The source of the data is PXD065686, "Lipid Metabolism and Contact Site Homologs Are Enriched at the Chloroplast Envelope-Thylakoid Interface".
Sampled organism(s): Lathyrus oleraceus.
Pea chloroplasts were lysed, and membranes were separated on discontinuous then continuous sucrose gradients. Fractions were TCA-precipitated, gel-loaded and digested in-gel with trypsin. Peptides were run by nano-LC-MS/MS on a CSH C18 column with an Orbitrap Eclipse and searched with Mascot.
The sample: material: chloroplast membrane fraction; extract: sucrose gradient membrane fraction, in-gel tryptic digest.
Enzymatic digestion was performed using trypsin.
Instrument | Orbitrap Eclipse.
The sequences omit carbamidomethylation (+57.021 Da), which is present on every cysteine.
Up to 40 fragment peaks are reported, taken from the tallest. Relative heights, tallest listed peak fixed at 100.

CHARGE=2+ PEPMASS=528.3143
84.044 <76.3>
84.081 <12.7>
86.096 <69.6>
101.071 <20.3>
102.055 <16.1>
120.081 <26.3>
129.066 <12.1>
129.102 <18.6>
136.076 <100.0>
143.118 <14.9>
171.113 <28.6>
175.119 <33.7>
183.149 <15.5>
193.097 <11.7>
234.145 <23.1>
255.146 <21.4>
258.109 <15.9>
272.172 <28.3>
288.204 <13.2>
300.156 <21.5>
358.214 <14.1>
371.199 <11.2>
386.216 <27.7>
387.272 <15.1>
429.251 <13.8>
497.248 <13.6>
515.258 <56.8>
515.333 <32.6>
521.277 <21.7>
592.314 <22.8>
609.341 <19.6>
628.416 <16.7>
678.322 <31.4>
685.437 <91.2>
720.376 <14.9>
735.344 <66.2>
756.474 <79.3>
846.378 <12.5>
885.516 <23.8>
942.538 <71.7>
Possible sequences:
  LGEAGLQVLR, probability 99%
Molecular formula: C46H82N14O14 | Monoisotopic mass: 1054.6135 Da | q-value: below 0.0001 | Organism: Pisum sativum | Measured neutral mass: 1054.614 Da
Assignments: 84.044 (immonium E-H2O); 86.096 (immonium L/I); 101.071 (immonium Q); 102.055 (immonium E); 129.066 (internal AG); 143.118 (a2); 171.113 (b2); 175.119 (y1); 258.109 (internal GEA); 288.204 (y2); 300.156 (b3); 387.272 (y3); 515.333 (y4); 628.416 (y5); 685.437 (y6); 756.474 (y7); 885.516 (y8); 942.538 (y9)